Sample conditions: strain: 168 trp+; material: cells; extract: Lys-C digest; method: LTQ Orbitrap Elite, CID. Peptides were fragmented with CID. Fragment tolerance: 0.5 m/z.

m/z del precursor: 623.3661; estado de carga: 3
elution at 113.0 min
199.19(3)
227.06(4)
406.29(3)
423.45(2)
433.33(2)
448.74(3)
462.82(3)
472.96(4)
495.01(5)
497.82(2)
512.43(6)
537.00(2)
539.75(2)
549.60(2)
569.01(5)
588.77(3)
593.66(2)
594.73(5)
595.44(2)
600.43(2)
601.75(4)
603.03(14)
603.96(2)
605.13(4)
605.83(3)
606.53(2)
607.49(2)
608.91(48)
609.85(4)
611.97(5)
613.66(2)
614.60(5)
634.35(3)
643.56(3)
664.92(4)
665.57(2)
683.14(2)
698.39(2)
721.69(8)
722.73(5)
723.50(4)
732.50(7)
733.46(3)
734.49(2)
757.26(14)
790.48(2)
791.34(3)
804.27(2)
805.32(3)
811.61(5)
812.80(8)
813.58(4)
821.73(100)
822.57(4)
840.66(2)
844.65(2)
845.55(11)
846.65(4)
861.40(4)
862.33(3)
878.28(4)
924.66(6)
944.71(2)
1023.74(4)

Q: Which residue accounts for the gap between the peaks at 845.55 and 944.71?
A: Measured gap 99.16 versus residue mass 99.07: a match to valine (V).

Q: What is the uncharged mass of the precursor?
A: The m/z less the proton mass (1.00728), all multiplied by 3, is 1867.076 Da.

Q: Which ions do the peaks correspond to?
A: 199.19 a(2) | 462.82 b(8)²⁺ | 472.96 y(8)²⁺ | 569.01 b(10)²⁺ | 600.43 y(5)-H2O | 721.69 y(12)²⁺ | 732.50 y(6) | 733.46 y(6) iso1 | 757.26 y(13)²⁺ | 811.61 b(7) | 812.80 y(14)-H2O²⁺ | 821.73 y(14)²⁺ | 845.55 y(7) | 846.65 y(7) iso1 | 878.28 y(15)²⁺ | 924.66 b(8) | 944.71 y(8) | 1023.74 b(9)

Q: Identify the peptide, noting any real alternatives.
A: LIEALDRIVLNEQTLK [secure, 99%]

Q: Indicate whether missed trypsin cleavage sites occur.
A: Cleavage did not occur after R7; the total is 1.